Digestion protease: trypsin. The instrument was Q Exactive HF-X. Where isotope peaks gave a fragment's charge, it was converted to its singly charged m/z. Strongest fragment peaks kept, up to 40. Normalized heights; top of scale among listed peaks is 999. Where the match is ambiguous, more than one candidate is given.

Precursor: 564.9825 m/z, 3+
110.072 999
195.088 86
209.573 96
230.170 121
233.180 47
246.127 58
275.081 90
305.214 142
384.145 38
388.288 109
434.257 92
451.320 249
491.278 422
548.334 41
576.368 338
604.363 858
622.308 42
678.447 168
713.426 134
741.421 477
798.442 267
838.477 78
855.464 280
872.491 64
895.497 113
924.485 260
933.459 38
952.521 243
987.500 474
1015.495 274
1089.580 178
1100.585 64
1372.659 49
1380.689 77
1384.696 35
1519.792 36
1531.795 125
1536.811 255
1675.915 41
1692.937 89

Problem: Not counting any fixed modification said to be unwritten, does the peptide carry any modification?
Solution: Yes. On the peptide: a TMTpro tag on the N-terminus, carbamidomethylation on C7 and a TMTpro tag on K10.

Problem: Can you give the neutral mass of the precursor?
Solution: The neutral mass is 1691.926 Da, from (m/z − 1.00728) × 3.

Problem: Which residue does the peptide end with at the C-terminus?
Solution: Lysine (K).

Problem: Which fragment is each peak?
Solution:
110.072  H immonium
195.088  internal HG
275.081  internal GGC(+57.02)
305.214  whole tag
434.257  b1
451.320  y1
491.278  b2
548.334  y2-17
576.368  a3
604.363  b3
678.447  y3
713.426  a4
741.421  b4
798.442  b5
838.477  y4
855.464  b6
895.497  y5
952.521  y6
987.500  a7
1015.495  b7
1089.580  y7
1692.937  prec

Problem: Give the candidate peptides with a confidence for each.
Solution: (+304.21)-EGIHGGC(+57.02)INK(+304.21), probability 99%

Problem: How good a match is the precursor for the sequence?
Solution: Referenced to the computed m/z of 564.9831, the error is -1.0 ppm.